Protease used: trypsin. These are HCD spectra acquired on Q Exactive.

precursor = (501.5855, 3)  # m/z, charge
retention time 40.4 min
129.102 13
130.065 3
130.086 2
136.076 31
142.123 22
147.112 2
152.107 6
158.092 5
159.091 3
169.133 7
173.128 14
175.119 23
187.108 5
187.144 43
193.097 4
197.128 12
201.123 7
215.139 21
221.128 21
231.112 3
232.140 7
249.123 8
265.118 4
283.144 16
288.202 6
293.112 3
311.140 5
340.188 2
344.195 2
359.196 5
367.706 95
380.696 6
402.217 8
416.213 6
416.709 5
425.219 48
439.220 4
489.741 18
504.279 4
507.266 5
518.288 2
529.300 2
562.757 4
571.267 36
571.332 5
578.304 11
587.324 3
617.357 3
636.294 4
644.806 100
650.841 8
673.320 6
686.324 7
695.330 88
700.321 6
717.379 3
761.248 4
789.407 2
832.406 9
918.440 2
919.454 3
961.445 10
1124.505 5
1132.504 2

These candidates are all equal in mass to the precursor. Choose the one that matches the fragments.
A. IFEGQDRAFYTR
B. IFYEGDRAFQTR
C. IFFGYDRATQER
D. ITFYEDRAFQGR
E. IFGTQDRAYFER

Result: D, ITFYEDRAFQGR. A count of matched b and y ions gives 2 for A, 2 for B, 2 for C, 11 for D and 2 for E.

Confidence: very strong, 99%
Peaks accounted for: 136.076 [immonium Y]; 158.092 [y1-NH3]; 175.119 [y1]; 187.144 [a2]; 197.128 [b2-H2O]; 215.139 [b2]; 221.128 [internal TF-CO]; 231.112 [internal TF-H2O]; 232.140 [y2]; 249.123 [internal TF]; 265.118 [internal YE-CO]; 283.144 [internal FY-CO]; 293.112 [internal YE]; 311.140 [internal FY]; 344.195 [b3-H2O]; 359.196 [y6-NH3++]; 367.706 [y6++]; 416.213 [y7-H2O++]; 416.709 [y7-NH3++]; 425.219 [y7++]; 489.741 [y8++]; 507.266 [y4]; 562.757 [y9-NH3++]; 571.267 [y9++]; 578.304 [y5]; 644.806 [y10++]; 686.324 [y11-H2O++]; 695.330 [y11++]; 717.379 [y6-NH3]; 832.406 [y7-NH3]; 961.445 [y8-NH3]; 1124.505 [y9-NH3]